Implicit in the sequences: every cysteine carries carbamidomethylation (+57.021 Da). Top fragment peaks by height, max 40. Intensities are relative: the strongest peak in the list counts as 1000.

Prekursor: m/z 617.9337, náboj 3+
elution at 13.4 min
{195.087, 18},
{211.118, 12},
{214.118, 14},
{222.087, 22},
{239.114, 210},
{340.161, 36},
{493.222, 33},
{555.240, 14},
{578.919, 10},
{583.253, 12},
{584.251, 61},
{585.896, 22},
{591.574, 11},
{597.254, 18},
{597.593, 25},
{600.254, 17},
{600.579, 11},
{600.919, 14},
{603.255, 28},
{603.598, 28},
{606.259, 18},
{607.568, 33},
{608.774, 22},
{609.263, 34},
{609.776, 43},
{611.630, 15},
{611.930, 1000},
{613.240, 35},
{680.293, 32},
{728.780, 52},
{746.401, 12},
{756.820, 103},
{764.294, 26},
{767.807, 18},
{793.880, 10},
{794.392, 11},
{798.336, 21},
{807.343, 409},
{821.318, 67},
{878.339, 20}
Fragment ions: {"y4": 493.222, "y13^2": 756.820, "y14^2 +T": 807.343, "y15^3 +H": 584.251, "b2 +TH": 239.114, "b3 +T": 340.161, "b12^2": 680.293, "y14-H2O^2": 798.336, "a2": 211.118, "p-H2O^3": 611.930}
ID: THTGERPYACADCGTR (low)
Precursor neutral mass: 1850.779 Da

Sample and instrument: Sample conditions: run type: standard. Ions fragmented via HCD. Origin: chemical peptide synthesis.